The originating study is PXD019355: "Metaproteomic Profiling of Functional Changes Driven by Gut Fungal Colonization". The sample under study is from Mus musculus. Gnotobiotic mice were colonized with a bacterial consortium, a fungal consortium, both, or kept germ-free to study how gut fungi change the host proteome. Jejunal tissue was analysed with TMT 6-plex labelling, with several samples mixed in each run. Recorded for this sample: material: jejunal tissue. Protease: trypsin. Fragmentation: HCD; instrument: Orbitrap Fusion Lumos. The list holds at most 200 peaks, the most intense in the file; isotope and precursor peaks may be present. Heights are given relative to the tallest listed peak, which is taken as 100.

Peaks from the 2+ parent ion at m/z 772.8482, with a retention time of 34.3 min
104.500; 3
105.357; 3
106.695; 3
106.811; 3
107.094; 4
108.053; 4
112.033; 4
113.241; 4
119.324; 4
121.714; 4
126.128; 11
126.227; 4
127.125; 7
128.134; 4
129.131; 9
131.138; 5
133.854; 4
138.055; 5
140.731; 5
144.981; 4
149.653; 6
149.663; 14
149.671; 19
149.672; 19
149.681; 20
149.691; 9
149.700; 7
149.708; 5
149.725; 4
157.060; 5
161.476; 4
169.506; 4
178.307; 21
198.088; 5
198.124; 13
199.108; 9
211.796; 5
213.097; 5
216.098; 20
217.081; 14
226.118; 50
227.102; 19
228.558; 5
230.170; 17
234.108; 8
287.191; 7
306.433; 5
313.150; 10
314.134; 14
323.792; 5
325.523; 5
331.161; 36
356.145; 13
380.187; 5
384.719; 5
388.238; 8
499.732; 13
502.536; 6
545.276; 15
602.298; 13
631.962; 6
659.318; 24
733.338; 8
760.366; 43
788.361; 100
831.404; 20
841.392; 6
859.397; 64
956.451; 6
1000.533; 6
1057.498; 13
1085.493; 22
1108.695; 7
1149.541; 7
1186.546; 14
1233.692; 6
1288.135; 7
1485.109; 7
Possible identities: {"[TMT6plex]-GEEGGEAPEEPQS": 0.99}
Formula: C60[13C]4H98N15[15N]O28 | Precursor error: -1.5 ppm | Bond coverage: 10 of 12 | Protein: 14-3-3 protein sigma (Sfn, O70456) | Position in protein: 236-248 | Species: Mus musculus | Precursor neutral mass: 1543.682 Da
Interpreted peaks: reporter = 126.128 | reporter = 127.125 | reporter = 128.134 | reporter = 129.131 | reporter = 131.138 | internal-PQ-CO = 198.124 | internal-PE-CO = 199.108 | y2-H2O = 216.098 | y2-NH3 = 217.081 | internal-PQ = 226.118 | internal-PE = 227.102 | cleaved tag = 230.170 | y2 = 234.108 | b1 = 287.191 | y3-H2O = 313.150 | y3-NH3 = 314.134 | y3 = 331.161 | internal-PEE = 356.145 | a2 = 388.238 | b3 = 545.276 | b4 = 602.298 | b5 = 659.318 | a6 = 760.366 | b6 = 788.361 | a7 = 831.404 | b7-H2O = 841.392 | b7 = 859.397 | b8 = 956.451 | a9 = 1057.498 | b9 = 1085.493